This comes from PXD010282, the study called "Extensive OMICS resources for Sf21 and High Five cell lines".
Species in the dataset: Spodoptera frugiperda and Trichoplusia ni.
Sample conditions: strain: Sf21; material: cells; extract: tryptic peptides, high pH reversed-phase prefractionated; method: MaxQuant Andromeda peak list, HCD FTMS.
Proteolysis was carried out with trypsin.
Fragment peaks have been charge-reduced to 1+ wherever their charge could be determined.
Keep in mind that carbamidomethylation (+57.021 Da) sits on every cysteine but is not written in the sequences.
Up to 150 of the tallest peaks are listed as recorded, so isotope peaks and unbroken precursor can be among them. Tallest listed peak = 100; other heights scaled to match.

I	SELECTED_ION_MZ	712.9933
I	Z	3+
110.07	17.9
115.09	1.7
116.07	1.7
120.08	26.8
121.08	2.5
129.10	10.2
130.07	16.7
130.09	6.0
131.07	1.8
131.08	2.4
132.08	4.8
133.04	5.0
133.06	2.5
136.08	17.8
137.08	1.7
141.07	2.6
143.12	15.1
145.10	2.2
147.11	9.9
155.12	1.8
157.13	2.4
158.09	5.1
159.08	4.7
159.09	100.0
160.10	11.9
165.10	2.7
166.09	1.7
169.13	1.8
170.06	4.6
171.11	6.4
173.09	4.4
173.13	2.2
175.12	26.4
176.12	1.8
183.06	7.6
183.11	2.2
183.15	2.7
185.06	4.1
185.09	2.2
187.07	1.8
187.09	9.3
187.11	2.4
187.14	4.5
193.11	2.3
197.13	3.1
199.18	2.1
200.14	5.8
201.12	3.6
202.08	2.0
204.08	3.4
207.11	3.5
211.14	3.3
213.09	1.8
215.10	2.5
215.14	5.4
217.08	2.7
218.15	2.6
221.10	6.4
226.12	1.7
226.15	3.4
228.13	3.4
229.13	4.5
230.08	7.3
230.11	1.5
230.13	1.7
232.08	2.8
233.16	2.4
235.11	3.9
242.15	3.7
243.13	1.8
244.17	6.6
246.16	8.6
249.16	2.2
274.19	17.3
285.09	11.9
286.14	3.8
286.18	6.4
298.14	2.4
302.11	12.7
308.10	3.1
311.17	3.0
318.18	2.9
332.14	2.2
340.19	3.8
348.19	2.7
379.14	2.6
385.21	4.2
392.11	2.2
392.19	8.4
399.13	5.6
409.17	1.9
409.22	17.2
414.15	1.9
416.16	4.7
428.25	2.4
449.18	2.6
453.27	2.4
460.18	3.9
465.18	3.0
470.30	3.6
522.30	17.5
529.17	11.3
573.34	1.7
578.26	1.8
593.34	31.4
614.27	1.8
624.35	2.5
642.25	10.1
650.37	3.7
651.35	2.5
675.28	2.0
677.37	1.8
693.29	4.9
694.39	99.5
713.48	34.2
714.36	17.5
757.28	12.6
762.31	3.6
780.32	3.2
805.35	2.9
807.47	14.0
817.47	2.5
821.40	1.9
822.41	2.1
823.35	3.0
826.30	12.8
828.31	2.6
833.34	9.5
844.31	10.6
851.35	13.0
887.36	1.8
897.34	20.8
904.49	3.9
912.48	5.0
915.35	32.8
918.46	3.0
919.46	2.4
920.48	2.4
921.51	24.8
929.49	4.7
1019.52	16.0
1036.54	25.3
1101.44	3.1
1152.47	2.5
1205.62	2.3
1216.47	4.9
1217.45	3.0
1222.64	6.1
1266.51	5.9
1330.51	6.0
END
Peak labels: {"110.07": "Imm-H", "131.08": "internal SA-CO", "136.08": "Imm-Y", "137.08": "Imm-Y 13C", "141.07": "internal SA-H2O", "145.10": "internal TA-CO", "158.09": "y_1-NH3", "159.08": "internal SA", "159.09": "Imm-W", "160.10": "Imm-W 13C", "173.09": "internal TA", "175.12": "y_1", "176.12": "y_1 13C", "187.14": "internal IT-CO", "197.13": "internal IT-H2O", "200.14": "internal NI-CO", "202.08": "internal DN-CO", "207.11": "internal YA-CO", "215.14": "internal IT", "221.10": "b_2-CH4SO", "228.13": "internal NI", "229.13": "y_2-NH3", "230.08": "internal DN", "235.11": "internal YA", "246.16": "y_2", "286.18": "internal ITA", "302.11": "internal WD", "348.19": "internal ALY", "379.14": "b_6++", "392.11": "internal M[+15.9949]ED", "392.19": "y_3-NH3", "409.22": "y_3", "414.15": "b_3", "416.16": "internal WDN", "449.18": "b_8-H2O++", "460.18": "internal DSAW", "465.18": "b_4-CH4SO", "522.30": "y_4", "529.17": "b_4", "578.26": "b_5-CH4SO", "593.34": "y_5", "614.27": "a_5", "642.25": "b_5", "677.37": "y_6-NH3", "693.29": "b_6-CH4SO", "694.39": "y_6", "757.28": "b_6", "780.32": "b_7-CH4SO", "807.47": "y_7", "826.30": "b_7-H2O", "844.31": "b_7", "851.35": "b_8-CH4SO", "887.36": "a_8", "897.34": "b_8-H2O", "904.49": "y_8-NH3", "915.35": "b_8", "921.51": "y_8", "1019.52": "y_9-NH3", "1036.54": "y_9", "1101.44": "b_9", "1152.47": "b_10-CH4SO", "1216.47": "b_10", "1222.64": "y_10", "1266.51": "b_11-CH4SO", "1330.51": "b_11"}
Proposed sequence: HM[+15.9949]EDLDSAWDNITALYAR, confident, 99%
Elemental formula: C92H137N25O32S | Cleavages seen: 15 of 17 | Neutral mass: 2135.958 Da | Stretches of unproven order: H1-E3